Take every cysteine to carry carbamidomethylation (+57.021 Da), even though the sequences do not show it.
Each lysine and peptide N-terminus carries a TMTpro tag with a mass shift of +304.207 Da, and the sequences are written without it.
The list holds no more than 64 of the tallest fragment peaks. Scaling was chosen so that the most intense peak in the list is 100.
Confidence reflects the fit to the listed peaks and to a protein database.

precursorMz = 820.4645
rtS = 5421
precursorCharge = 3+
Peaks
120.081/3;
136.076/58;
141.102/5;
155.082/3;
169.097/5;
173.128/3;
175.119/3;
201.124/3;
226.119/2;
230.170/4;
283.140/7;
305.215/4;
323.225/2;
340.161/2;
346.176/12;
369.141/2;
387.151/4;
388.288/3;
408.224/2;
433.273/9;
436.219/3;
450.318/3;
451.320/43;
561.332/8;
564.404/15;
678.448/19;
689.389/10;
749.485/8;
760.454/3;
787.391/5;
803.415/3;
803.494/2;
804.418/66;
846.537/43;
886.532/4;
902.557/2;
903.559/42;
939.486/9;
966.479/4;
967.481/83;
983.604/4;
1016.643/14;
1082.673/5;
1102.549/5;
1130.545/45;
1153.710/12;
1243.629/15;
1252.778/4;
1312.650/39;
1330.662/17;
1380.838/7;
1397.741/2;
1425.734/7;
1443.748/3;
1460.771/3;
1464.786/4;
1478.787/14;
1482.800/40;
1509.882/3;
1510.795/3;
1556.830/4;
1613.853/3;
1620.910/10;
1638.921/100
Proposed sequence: QQQDYYLSILGPANIK
Match probability: 0.99
Mods: only the fixed ones | Calculated monoisotopic mass: 2458.3717 Da | Mass error: -0.0 ppm | Intensity explained: 69% | Bond coverage: 15 of 15 | Protein match: Ubiquitin carboxyl-terminal hydrolase 8 (Usp8, D3ZN39) | Position in protein: 81-96 | Protein's organism: Rattus norvegicus
Peaks accounted for:
451.320: y1
564.404: y2
678.448: y3
749.485: y4
846.537: y5
903.559: y6
1016.643: y7
433.273: b1
561.332: b2
689.389: b3
804.418: b4
967.481: b5
1130.545: b6
1243.629: b7
1330.662: b8
1443.748: b9
1556.830: b10
1613.853: b11
886.532: y6-NH3
787.391: b4-NH3
1312.650: b8-H2O
1425.734: b9-H2O
939.486: a5
1102.549: a6
141.102: internal PA-CO
155.082: internal GP
169.097: internal PA
173.128: internal LS-CO
201.124: internal LS
226.119: internal GPA
283.140: internal PAN
340.161: internal GPAN
136.076: immonium Y
305.215: whole tag

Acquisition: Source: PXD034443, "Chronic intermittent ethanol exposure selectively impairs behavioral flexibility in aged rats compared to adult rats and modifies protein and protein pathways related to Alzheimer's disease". Source organism: Rattus norvegicus. Conditions of this sample: material: hippocampus; time: young adult (8 weeks old at start); tmt mix: ethanol gavage and water gavage rats; fraction: 11. Digestion protease: trypsin. Acquisition instrument: Q Exactive HF.